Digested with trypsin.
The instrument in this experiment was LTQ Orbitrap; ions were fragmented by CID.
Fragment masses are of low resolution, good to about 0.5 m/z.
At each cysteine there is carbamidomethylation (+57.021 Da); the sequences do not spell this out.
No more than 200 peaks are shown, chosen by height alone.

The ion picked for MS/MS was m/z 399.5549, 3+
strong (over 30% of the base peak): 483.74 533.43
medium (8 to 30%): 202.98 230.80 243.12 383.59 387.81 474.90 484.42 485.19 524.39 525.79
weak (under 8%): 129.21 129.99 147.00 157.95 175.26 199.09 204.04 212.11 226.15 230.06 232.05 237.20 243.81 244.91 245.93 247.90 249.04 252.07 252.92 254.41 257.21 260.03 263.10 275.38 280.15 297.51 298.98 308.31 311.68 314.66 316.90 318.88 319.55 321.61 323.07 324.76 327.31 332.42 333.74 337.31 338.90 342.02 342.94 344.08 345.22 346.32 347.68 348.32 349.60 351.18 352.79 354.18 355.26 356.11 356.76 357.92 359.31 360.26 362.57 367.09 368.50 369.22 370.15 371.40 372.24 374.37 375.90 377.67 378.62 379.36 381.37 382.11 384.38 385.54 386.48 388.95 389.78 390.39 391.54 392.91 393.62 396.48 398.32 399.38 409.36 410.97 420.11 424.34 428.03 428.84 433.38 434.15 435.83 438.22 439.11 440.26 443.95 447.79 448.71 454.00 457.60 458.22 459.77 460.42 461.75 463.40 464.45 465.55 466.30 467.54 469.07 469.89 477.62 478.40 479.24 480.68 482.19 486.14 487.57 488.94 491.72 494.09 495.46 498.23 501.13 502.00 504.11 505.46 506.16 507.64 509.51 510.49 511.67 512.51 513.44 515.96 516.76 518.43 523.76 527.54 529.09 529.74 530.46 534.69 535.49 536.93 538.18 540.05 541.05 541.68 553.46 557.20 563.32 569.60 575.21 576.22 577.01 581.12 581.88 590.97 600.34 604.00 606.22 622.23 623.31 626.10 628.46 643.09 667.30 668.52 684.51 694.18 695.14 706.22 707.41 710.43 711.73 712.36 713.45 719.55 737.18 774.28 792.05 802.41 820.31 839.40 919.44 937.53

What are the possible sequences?
MVTKDHPQIK
Match confidence: high, 99%

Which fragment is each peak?
| m/z | ion |
|---|---|
| 202.98 | a2 |
| 230.80 | b2 or b4++ |
| 243.12 | y4++ or y2-NH3 |
| 311.68 | y5++ |
| 356.76 | b6++ |
| 369.22 | y6++ |
| 387.81 | y3 |
| 388.95 | y3 isotope |
| 393.62 | p-H2O+++ |
| 433.38 | y7++ |
| 469.07 | b8++ |
| 474.90 | y8-H2O++ |
| 483.74 | y8++ |
| 524.39 | y9-H2O++ |
| 525.79 | b9++ |
| 533.43 | y9++ |
| 622.23 | y5 |
| 623.31 | y5 isotope |
| 694.18 | b6-H2O |
| 695.14 | b6-H2O isotope |
| 712.36 | b6 |
| 713.45 | b6 isotope |
| 737.18 | y6 |